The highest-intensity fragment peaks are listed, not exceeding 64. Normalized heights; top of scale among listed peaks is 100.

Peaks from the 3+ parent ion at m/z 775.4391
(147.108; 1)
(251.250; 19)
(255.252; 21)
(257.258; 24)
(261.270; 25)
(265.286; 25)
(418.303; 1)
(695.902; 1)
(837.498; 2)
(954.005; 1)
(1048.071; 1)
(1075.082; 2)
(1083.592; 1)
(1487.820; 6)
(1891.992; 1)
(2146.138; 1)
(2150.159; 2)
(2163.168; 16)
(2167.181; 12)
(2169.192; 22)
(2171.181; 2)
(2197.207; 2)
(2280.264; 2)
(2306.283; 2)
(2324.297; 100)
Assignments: 418.30 b1+, 837.50 y5+, 954.01 y15++, 1487.82 b11+, 2324.30 parent+
Plausible peptides: {"(tmtpro)-LASQTNRPVTDSLGEK(tmtpro)": "60%"}
Observed mass: 2323.295 Da

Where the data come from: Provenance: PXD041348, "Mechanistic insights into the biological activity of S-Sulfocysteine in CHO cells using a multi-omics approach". Organism(s): Cricetulus griseus. Experimental condition: run type: fraction series; strain: CHO-K1 GS; material: cells; extract: tryptic peptides, high pH reversed-phase fraction; fraction: fraction 3. The protein sample was treated with trypsin for digestion. The measurements were made on timsTOF Pro.